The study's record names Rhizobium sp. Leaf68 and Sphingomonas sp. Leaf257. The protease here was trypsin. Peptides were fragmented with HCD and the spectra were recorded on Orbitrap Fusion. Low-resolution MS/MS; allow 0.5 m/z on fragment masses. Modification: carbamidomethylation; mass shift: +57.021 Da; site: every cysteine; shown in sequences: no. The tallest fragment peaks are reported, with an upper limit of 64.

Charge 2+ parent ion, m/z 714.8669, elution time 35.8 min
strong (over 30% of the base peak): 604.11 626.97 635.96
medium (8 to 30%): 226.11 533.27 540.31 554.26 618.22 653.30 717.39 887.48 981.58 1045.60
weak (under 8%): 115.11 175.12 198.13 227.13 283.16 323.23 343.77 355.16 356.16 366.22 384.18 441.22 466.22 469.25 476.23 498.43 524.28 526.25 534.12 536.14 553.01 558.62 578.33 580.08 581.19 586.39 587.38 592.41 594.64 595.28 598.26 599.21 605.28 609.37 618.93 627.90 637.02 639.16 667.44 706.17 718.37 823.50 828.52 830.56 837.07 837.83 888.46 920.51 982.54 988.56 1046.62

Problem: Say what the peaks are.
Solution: y1 (175.12), b4-18 (366.22), b4 (384.18), b5 (441.22), y4 (476.23), b6-18 (524.28), y5 (533.27), y5 13C (534.12), b7-18 (581.19), y6-18 (586.39), y6 (604.11), y6 13C (605.28), y13-18^2 (626.97), y13^2 (635.96), y7 (717.39), y7 13C (718.37), y8 (830.56), y9 (887.48), y9 13C (888.46), y10 (988.56), y11 (1045.60), y11 13C (1046.62)

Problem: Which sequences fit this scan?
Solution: SAPQGTGIIAGGPM[Oxidation]R 99%

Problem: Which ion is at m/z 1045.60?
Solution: At m/z 1045.60 the ion is y11, which denotes the last 11 residues (GTGIIAGGPMR), charge 1+.

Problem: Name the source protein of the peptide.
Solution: Small ribosomal subunit protein uS5 (rpsE, A0A147IT78, Sphingomonas sanguinis), residues 152 to 166; number of other genes with the same peptide: 2.